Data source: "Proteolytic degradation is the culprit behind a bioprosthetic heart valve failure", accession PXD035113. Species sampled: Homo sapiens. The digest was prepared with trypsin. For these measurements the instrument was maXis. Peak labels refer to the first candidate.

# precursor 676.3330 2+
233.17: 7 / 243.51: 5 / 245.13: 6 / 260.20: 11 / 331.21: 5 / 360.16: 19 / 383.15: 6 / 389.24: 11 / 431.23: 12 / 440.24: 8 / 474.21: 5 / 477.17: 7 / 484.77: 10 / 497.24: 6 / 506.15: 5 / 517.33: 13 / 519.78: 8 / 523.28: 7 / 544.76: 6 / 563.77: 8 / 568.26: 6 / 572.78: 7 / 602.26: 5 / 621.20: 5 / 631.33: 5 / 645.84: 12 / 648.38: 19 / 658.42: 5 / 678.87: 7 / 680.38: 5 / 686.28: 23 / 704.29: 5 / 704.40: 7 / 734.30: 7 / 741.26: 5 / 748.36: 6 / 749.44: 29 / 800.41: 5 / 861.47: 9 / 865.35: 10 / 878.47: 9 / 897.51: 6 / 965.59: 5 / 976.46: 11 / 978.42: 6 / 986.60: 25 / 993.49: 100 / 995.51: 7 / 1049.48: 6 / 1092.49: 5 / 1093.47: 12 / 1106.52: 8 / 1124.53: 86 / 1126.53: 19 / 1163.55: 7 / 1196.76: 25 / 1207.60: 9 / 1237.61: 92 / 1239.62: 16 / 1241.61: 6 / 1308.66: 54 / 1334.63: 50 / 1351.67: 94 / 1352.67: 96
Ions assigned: y2 260.20 | y3 389.24 | y4 517.33 | y5 648.38 | y6 749.44 | y7 878.47 | y8 993.49 | y9 1124.53 | y10 1237.61 | b4 474.21 | b6 704.29 | y7-NH3++ 431.23 | y8-NH3 976.46 | y9-H2O 1106.52 | b6-H2O 686.28 | int LMD 360.16
Putative IDs: {"(carb)-ALMDETMKELK": "90%"}
Modified residues: carbamylation on the N-terminus
Monoisotopic mass: 1350.6523 Da
Precursor error: -0.6 ppm
Cleavages seen: 9 of 10
Neutral mass: 1350.651 Da
Order not fixed by the main ion series: L10-K11